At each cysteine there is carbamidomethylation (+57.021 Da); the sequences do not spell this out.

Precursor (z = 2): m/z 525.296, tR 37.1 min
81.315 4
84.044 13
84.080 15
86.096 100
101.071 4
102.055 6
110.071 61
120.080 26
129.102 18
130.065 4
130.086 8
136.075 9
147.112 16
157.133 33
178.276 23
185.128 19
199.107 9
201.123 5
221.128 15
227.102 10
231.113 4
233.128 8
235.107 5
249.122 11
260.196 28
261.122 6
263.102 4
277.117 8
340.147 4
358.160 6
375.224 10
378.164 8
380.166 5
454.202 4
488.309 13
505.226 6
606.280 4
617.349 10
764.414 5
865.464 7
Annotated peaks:
84.044  immonium E-H2O
84.080  immonium K-NH3
86.096  immonium L/I
102.055  immonium E
120.080  immonium F
129.102  y1-H2O
130.086  y1-NH3
147.112  y1
157.133  a2
185.128  b2
221.128  internal TF-CO
231.113  internal TF-H2O
249.122  internal TF
260.196  y2
277.117  internal FE
340.147  internal EID-H2O
358.160  internal EID
375.224  y3
378.164  internal TFE
488.309  y4
505.226  internal FEID
617.349  y5
764.414  y6
865.464  y7
Proposed peptide: LATFEIDLK 99%
Molecular formula: C49H80N10O15 | Calculated monoisotopic mass: 1048.5805 Da | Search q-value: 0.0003 | From protein: Density-regulated protein (DENR, O43583) | Protein's organism: Homo sapiens | Peptide ends: one end was not made by the enzyme | Residues the ladder does not order: L1-A2

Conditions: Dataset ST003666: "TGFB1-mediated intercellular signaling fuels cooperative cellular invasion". The sample was prepared from Homo sapiens. The study asks how leader and follower cell subpopulations, isolated from a collectively invading cancer cell population by image-guided selection (SaGA), communicate during cooperative invasion. Conditioned media from the two subpopulations were compared by label-free proteomics to define differences in their secreted proteins. Sample conditions: material: conditioned medium; strain: leader subpopulation. Cleavage enzyme: trypsin. The instrument was Thermo Orbitrap Fusion Lumos Tribrid, and the fragmentation method was HCD.